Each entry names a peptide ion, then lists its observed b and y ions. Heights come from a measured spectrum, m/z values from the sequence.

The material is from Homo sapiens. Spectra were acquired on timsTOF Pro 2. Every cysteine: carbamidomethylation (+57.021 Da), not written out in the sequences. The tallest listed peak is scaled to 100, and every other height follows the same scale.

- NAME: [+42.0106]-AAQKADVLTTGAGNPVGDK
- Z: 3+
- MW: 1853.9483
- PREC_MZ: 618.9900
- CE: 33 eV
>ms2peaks
315.166 : 75 (y6^2)
343.677 : 63 (y7^2)
515.282 : 78 (y5)
629.325 : 67 (y6)
686.347 : 100 (y7)
707.862 : 50 (y15^2)
757.384 : 23 (y8)
871.458 : 33 (y18^2)
915.453 : 28 (y10)
940.510 : 30 (b9)
1169.616 : 33 (b12)
1226.638 : 36 (b13)

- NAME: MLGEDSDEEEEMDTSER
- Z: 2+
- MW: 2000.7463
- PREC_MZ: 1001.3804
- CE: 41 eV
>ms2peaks
302.153 : 100 (b3)
431.196 : 65 (b4)
546.223 : 41 (b5)
738.309 : 85 (y6)
748.282 : 59 (b7)
867.351 : 68 (y7)
877.324 : 50 (b8)
996.394 : 42 (y8)
1125.436 : 58 (y9)
1254.479 : 37 (y10)
1264.452 : 6 (b11)
1369.506 : 39 (y11)

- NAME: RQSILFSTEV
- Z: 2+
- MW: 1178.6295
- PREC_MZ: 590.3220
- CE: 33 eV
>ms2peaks
372.199 : 80 (b3)
435.209 : 77 (y4)
598.367 : 100 (b5)
745.436 : 64 (b6)
832.468 : 72 (b7)
933.515 : 49 (b8)
1062.558 : 58 (b9)

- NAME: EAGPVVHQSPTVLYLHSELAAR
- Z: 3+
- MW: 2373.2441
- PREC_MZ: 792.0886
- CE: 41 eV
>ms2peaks
355.161 : 93 (b4)
636.359 : 100 (y11^2)
646.352 : 49 (y6)
783.411 : 86 (y7)
1059.558 : 71 (y9)
1271.711 : 41 (y11)

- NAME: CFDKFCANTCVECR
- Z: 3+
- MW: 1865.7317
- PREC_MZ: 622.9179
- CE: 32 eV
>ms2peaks
308.106 : 98 (b2)
335.150 : 55 (y2)
349.652 : 63 (b5^2)
362.149 : 79 (y5^2)
412.673 : 55 (y6^2)
423.133 : 64 (b3)
464.192 : 84 (y3)
465.186 : 99 (b7^2)
522.207 : 81 (b8^2)
551.228 : 41 (b4)
563.261 : 89 (y4)
572.731 : 31 (b9^2)
585.228 : 62 (y9^2)
698.297 : 38 (b5)
702.281 : 83 (b11^2)
722.810 : 51 (y11^2)
723.291 : 90 (y5)
780.324 : 70 (y12^2)
824.339 : 42 (y6)
858.327 : 100 (b6)
929.364 : 65 (b7)
938.382 : 65 (y7)
1009.419 : 46 (y8)
1043.407 : 6 (b8)

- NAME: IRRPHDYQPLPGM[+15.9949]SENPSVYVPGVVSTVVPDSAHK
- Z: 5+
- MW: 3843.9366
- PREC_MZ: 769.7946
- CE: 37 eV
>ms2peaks
284.172 : 16 (y2)
327.664 : 11 (y6^2)
355.209 : 11 (y3)
377.198 : 12 (y7^2)
388.220 : 10 (b6^2)
426.294 : 9 (b3)
442.241 : 21 (y4)
477.256 : 12 (y9^2)
520.772 : 12 (y10^2)
533.781 : 19 (b8^2)
557.268 : 12 (y5)
570.306 : 16 (y11^2)
582.307 : 15 (b9^2)
619.841 : 9 (y12^2)
638.849 : 56 (b10^2)
654.321 : 100 (y6)
660.405 : 5 (b5)
687.375 : 8 (b11^2)
696.878 : 28 (y14^2)
715.886 : 22 (b12^2)
746.412 : 8 (y15^2)
753.389 : 45 (y7)
775.432 : 4 (b6)
789.404 : 13 (b13^2)
827.944 : 10 (y16^2)
832.920 : 8 (b14^2)
852.457 : 24 (y8)
877.478 : 8 (y17^2)
897.441 : 11 (b15^2)
920.994 : 13 (y18^2)
938.495 : 5 (b7)
953.505 : 16 (y9)
954.463 : 45 (b16^2)
969.520 : 11 (y19^2)
1026.542 : 3 (y20^2)
1040.537 : 12 (y10)
1046.505 : 12 (b18^2)
1066.554 : 8 (b8)
1096.039 : 6 (b19^2)
1139.605 : 8 (y11)
1163.607 : 9 (b9)
1177.571 : 13 (b20^2)
1227.105 : 7 (b21^2)
1238.674 : 6 (y12)
1392.748 : 6 (y14)
1491.817 : 5 (y15)

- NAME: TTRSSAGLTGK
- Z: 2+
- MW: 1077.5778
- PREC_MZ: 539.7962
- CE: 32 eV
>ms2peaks
204.134 : 30 (y2)
305.182 : 100 (y3)
418.266 : 84 (y4)
446.236 : 26 (b4)
533.268 : 59 (b5)
633.357 : 27 (y7)
661.326 : 19 (b7)
774.410 : 23 (b8)
875.458 : 20 (b9)
932.480 : 13 (b10)
977.537 : 21 (y10)

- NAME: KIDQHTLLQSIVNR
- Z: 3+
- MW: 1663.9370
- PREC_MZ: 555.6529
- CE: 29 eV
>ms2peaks
289.162 : 90 (y2)
311.669 : 10 (b5^2)
357.213 : 26 (b3)
362.193 : 44 (b6^2)
388.230 : 100 (y3)
418.735 : 67 (b7^2)
471.790 : 58 (y8^2)
475.277 : 99 (b8^2)
485.272 : 52 (b4)
501.314 : 76 (y4)
539.306 : 50 (b9^2)
582.822 : 65 (b10^2)
588.346 : 93 (y5)
622.331 : 4 (b5)
688.898 : 29 (b12^2)
712.386 : 83 (y12^2)
716.405 : 63 (y6)
723.378 : 29 (b6)
768.928 : 40 (y13^2)
829.489 : 56 (y7)
836.462 : 48 (b7)
942.573 : 27 (y8)
949.547 : 23 (b8)
1180.680 : 59 (y10)

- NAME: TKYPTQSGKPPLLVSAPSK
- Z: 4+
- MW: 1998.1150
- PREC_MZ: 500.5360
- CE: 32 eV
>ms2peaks
230.150 : 60 (b2)
234.145 : 68 (y2)
331.198 : 74 (y3)
393.213 : 45 (b3)
402.235 : 45 (y4)
432.217 : 46 (b8^2)
489.267 : 91 (y5)
490.266 : 100 (b4)
544.790 : 85 (b10^2)
588.335 : 40 (y6)
591.314 : 49 (b5)
593.317 : 96 (b11^2)
649.859 : 32 (b12^2)
701.419 : 50 (y7)
706.401 : 59 (b13^2)
799.451 : 72 (b15^2)
863.426 : 55 (b8)
911.556 : 14 (y9)
1008.609 : 65 (y10)